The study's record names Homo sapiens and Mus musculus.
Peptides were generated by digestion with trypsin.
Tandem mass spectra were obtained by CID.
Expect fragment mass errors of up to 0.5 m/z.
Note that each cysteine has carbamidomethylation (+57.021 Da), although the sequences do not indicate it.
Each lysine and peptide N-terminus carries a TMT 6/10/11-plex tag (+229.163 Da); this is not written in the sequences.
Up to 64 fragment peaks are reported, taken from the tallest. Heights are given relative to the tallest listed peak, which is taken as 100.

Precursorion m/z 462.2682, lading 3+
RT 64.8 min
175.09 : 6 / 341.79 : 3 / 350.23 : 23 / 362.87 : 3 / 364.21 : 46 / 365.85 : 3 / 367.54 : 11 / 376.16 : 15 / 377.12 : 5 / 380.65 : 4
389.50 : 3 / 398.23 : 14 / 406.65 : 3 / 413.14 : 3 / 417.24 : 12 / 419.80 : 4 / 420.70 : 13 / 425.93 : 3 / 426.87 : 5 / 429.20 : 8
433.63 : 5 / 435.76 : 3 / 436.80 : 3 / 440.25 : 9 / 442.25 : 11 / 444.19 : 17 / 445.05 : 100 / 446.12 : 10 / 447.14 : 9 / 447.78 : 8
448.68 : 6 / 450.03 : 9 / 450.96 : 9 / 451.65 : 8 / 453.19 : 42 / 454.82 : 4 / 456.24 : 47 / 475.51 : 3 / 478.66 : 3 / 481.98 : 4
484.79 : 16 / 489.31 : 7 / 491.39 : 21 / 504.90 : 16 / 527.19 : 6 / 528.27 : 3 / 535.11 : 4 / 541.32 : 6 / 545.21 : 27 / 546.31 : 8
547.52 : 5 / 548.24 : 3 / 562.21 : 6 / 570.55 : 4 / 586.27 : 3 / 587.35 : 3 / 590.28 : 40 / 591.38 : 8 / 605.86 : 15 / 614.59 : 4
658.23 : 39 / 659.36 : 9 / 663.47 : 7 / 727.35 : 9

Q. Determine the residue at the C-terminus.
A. It is arginine (R).

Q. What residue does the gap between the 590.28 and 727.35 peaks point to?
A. Delta = 137.07; match: histidine (H) (residue mass 137.06).

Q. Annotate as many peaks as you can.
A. y1 (175.09), b4^2 (364.21), y6^2 (398.23), y3 (417.24), b5^2 (420.70), y7^2 (447.78), precursor-18^3 (456.24), b6^2 (484.79), y8^2 (504.90), b7^2 (541.32), y4 (545.21), y4 13C (546.31), b3 (590.28), b3 13C (591.38), b8^2 (605.86), y5 (658.23), y5 13C (659.36), b4 (727.35)

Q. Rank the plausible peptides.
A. FNVHLQLER
Estimated probability: 0.99
Runners-up: none found

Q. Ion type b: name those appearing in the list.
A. b3, b4, b5, b6, b7 and b8.

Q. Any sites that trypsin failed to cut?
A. Missed sites: 0.